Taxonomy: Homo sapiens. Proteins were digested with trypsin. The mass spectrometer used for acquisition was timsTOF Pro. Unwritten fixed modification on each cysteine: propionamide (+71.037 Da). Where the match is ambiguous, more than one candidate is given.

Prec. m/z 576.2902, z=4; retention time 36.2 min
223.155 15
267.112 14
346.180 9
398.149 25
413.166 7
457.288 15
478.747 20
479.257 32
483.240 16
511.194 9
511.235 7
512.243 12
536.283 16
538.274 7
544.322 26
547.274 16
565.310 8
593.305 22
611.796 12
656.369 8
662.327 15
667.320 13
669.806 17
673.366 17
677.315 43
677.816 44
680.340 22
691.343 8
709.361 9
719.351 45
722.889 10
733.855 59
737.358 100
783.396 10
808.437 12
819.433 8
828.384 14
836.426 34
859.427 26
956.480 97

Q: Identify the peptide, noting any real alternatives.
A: HILDGGSGVIMEHPGEESPGRK [0.99]

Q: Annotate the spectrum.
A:
457.288,y4
544.322,y5
673.366,y6
859.427,y8
956.480,y9
478.747,y9++
547.274,y10++
611.796,y11++
677.315,y12++
733.855,y13++
783.396,y14++
479.257,b4
536.283,b5
593.305,b6
680.340,b7
737.358,b8
836.426,b9
667.320,b20+++
719.351,b21+++
538.274,y10-H2O++
662.327,b7-H2O
223.155,a2
565.310,a6
709.361,a8
808.437,a9
398.149,int. MEH
413.166,int. PGEE
511.235,int. IMEH
677.816,y12++ M+1

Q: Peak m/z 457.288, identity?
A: At m/z 457.288: y4, corresponding to the last 4 residues (PGRK), charge 1+.

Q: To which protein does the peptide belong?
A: Protein FAM171B (FAM171B, Q6P995), residues 762 to 783.

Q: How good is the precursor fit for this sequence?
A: Calculated m/z: 576.2866; error: +6.3 ppm.

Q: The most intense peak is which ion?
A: m/z 737.358 corresponds to b8, i.e. the first 8 residues (HILDGGSG), charge 1+.